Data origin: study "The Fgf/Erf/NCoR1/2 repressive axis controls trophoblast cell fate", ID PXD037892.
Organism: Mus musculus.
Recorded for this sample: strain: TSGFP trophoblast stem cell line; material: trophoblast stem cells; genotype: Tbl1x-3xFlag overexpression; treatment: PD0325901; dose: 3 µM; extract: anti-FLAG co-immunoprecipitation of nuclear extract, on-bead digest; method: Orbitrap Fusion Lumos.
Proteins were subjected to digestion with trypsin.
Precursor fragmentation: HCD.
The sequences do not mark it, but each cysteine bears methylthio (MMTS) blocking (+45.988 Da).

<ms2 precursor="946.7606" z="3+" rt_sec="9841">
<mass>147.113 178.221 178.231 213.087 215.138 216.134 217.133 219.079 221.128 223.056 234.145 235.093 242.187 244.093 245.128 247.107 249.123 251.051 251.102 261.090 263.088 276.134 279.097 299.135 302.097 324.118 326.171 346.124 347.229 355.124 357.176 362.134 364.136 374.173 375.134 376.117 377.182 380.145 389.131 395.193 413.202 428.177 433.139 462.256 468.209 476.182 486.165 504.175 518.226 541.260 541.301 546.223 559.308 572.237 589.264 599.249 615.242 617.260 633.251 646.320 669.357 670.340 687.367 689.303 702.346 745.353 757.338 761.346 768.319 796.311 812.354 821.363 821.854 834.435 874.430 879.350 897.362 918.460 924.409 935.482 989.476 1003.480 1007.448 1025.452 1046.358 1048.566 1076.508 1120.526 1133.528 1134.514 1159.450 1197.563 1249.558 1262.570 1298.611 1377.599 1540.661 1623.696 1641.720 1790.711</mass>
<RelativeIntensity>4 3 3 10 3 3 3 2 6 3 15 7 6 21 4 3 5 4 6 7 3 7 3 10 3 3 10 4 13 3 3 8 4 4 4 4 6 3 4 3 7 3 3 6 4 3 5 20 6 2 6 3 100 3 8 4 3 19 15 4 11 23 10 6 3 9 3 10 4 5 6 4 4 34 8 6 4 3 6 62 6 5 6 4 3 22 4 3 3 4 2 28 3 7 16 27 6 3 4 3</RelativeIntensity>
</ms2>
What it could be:
- AGDMELKPFSGEDYTCITFQPDLSK (confidence 0.99)
Modified residues: only the fixed ones
Formula: C124H188N28O42S3
Theoretical neutral mass: 2837.2598 Da
Precursor error: +0.1 ppm
Bond coverage: 21 of 24
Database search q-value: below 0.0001
Source protein: DNA topoisomerase 2-alpha (Top2a, Q01320)
Organism: Mus musculus
Precursor neutral mass: 2837.260 Da
Stretches of unproven order: A1-D3, P8-F9
Fragment assignments:
y1: 147.113
internal PD: 213.087
internal IT: 215.138
y2-H2O: 216.134
internal PF-CO: 217.133
internal TF-CO: 221.128
internal TC-CO: 223.056
y2: 234.145
internal CI-CO: 235.093
internal LK: 242.187
b3: 244.093
internal PF: 245.128
internal TF: 249.123
internal TC: 251.051
internal DY-CO: 251.102
internal ME: 261.090
internal CI: 263.088
internal FQ: 276.134
internal DY: 279.097
internal GED: 302.097
internal PDL: 326.171
internal TCI-H2O: 346.124
y3: 347.229
internal DYT-H2O: 362.134
internal TCI: 364.136
internal MEL: 374.173
b4: 375.134
internal DME: 376.117
internal TFQ: 377.182
internal DYT: 380.145
internal SGED: 389.131
internal PDLS: 413.202
internal GDME: 433.139
y4: 462.256
a5: 476.182
b5-H2O: 486.165
b5: 504.175
internal PFSGE: 518.226
y5-H2O: 541.301
y5: 559.308
a6: 589.264
b6-H2O: 599.249
b6: 617.260
internal PFSGED: 633.251
y6-H2O: 669.357
y6-NH3: 670.340
y6: 687.367
b13^2+: 689.303
b7: 745.353
b15-H2O^2+: 812.354
b15^2+: 821.363
y7: 834.435
y8-NH3: 918.460
y8: 935.482
b9: 989.476
y9: 1048.566
b10: 1076.508
b11: 1133.528
y10: 1197.563
b12: 1262.570
y11: 1298.611
b13: 1377.599
b14: 1540.661
b15-H2O: 1623.696
b15: 1641.720
b16: 1790.711